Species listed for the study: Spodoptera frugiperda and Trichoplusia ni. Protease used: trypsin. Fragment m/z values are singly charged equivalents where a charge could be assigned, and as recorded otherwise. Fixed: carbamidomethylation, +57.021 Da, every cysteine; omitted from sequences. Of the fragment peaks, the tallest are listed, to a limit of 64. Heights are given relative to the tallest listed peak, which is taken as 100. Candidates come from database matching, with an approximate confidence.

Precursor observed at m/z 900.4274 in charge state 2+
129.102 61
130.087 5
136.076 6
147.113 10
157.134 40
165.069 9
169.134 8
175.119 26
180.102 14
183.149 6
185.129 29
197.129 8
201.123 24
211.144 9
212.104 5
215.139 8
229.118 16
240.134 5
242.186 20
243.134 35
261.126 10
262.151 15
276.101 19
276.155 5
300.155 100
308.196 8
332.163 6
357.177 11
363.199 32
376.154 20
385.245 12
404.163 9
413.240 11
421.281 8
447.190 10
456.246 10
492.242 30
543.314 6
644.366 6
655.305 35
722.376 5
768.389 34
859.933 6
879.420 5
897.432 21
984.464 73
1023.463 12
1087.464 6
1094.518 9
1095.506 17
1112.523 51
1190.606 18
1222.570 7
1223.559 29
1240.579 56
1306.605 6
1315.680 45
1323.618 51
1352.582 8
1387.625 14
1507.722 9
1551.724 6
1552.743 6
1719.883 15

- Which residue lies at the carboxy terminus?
  Arginine, R.

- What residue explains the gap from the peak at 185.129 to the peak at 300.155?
  The separation is 115.026, consistent with aspartate (D) at residue mass 115.027.

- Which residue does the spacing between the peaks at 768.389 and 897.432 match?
  gap=129.043; residue=glutamate (E); residue mass=129.043

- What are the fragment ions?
  - immonium Y, 136.076
- a2, 157.134
- y1, 175.119
- b2, 185.129
- int. ID-CO, 201.123
- int. EL-CO, 215.139
- int. ID, 229.118
- int. EL, 243.134
- int. IM(+15.99), 261.126
- y2, 262.151
- int. M(+15.99)Q, 276.101
- b3, 300.155
- y3, 363.199
- int. DIM(+15.99), 376.154
- a4, 385.245
- int. M(+15.99)QQ, 404.163
- b4, 413.240
- y4, 492.242
- y5, 655.305
- y6, 768.389
- y7-H2O, 879.420
- y7, 897.432
- y8, 984.464
- y9-H2O, 1094.518
- y9-NH3, 1095.506
- y9, 1112.523
- y10-H2O, 1222.570
- y10-NH3, 1223.559
- y10, 1240.579
- y11-CH4SO, 1323.618
- y11, 1387.625
- y13-CH4SO, 1551.724

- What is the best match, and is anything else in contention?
  AIDIM(+15.99)QQSELYETSR
Confidence: 0.99

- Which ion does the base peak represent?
  That peak, m/z 300.155, is b3: the first 3 residues (AID), charge 1+.

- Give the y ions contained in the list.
  y1, y2, y3, y4, y5, y6, y7, y8, y9, y10 and y11.